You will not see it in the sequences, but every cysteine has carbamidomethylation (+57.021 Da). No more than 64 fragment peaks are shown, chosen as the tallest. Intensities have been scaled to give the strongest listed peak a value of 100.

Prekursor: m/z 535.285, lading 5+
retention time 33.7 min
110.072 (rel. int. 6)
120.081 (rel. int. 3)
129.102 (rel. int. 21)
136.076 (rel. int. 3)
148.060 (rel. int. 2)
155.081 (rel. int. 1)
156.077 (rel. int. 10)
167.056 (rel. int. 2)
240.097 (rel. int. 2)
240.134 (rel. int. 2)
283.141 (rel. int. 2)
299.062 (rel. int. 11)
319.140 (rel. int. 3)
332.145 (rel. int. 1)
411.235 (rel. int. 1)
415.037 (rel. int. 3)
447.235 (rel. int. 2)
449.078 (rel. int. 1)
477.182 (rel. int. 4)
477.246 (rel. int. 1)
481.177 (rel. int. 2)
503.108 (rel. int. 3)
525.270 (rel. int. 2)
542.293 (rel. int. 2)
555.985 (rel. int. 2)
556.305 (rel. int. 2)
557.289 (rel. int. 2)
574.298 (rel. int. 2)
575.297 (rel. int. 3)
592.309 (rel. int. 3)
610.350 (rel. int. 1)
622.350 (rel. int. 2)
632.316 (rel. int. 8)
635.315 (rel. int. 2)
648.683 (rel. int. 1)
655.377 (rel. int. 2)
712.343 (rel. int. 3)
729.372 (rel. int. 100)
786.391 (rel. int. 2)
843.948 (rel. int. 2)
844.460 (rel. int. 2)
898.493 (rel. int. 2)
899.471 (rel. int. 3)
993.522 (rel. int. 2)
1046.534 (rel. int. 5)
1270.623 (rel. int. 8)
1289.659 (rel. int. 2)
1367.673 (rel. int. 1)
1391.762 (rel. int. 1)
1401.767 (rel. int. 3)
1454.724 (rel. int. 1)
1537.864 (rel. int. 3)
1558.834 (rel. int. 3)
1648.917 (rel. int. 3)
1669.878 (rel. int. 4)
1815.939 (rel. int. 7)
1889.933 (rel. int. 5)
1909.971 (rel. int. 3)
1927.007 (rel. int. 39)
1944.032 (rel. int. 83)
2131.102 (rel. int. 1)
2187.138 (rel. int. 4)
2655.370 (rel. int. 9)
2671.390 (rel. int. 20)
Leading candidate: KEQGVLKDFLKNHKYDPGQKYH, 99%
PTMs: none
Molecular formula: C122H186N34O34
Matched intensity: 67%
Protein: Gastricsin (Pgc, Q9D7R7)
Measured neutral mass: 2671.389 Da
Matched peaks:
H immonium: 110.072
F immonium: 120.081
Y immonium: 136.076
int PG: 155.081
y_1: 156.077
b_2-H2O: 240.134
int PGQ: 283.141
y_2: 319.140
int PGQK: 411.235
y_3: 447.235
int GQKY: 477.246
b_5-NH3: 525.270
b_5: 542.293
b_14^3+: 555.985
int PGQKY: 574.298
y_4: 575.297
y_14^3+: 592.309
y_5: 632.316
b_16^3+: 648.683
b_6: 655.377
y_6-NH3: 712.343
y_6: 729.372
b_8: 898.493
b_14-NH3: 1648.917
y_15: 1889.933
b_16-NH3: 1927.007
b_16: 1944.032
y_17: 2131.102

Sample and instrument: Species: Mus musculus. Protease treatment was omitted before the peptides were measured. The spectra were recorded on Q Exactive.